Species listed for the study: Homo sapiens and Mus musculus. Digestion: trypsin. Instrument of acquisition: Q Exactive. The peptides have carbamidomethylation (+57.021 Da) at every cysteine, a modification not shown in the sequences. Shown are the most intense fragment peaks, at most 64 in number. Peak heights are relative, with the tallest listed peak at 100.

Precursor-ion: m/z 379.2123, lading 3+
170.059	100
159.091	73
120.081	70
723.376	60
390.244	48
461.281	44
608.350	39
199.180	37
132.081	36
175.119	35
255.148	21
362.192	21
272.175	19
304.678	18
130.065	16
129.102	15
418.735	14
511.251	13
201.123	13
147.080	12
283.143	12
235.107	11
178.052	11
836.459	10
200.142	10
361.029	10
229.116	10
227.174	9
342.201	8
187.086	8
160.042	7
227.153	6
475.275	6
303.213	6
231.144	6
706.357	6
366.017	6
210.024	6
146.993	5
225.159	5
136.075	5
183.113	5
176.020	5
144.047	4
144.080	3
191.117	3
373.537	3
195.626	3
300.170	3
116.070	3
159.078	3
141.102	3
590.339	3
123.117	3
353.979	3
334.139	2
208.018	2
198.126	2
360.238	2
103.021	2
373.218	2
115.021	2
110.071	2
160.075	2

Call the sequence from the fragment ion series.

Converting the precursor at m/z 379.2123 (3+) to neutral mass gives 1134.615 Da.

We read the y series from the C-terminus, starting from water plus a proton (19.018):
y1 175.119: +156.101 = R
y2 303.213: +128.094 = K
y3 390.244: +87.031 = S
y4 461.281: +71.037 = A
y5 608.350: +147.069 = F
y6 723.376: +115.026 = D
y7 836.459: +113.083 = L/I
Remainder from the last y ion to MH+: 299.16 = a gap that fits L/I + W (order open)

Sequence with mass gaps: [gap 299.16]LDFASKR. Leu and Ile weigh the same, so both are written L.

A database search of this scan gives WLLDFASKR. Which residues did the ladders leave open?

WL accounts for the 299.16 gap (calc. 299.163).
Its calculated mass is 1134.619 Da, and the precursor gives 1134.615.

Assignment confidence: 99%
Peak assignments: 175.119 y1; 303.213 y2; 390.244 y3; 195.626 y3^2; 461.281 y4; 231.144 y4^2; 608.350 y5; 304.678 y5^2; 723.376 y6; 362.192 y6^2; 836.459 y7; 418.735 y7^2; 475.275 y8^2; 300.170 b2; 373.218 y3-NH3; 590.339 y5-H2O; 272.175 a2; 373.537 precursor-NH3^3; 199.180 internal LL-CO; 201.123 internal LD-CO; 227.174 internal LL; 229.116 internal LD; 334.139 internal DFA; 342.201 internal LLD; 120.081 Imm-F; 159.091 Imm-W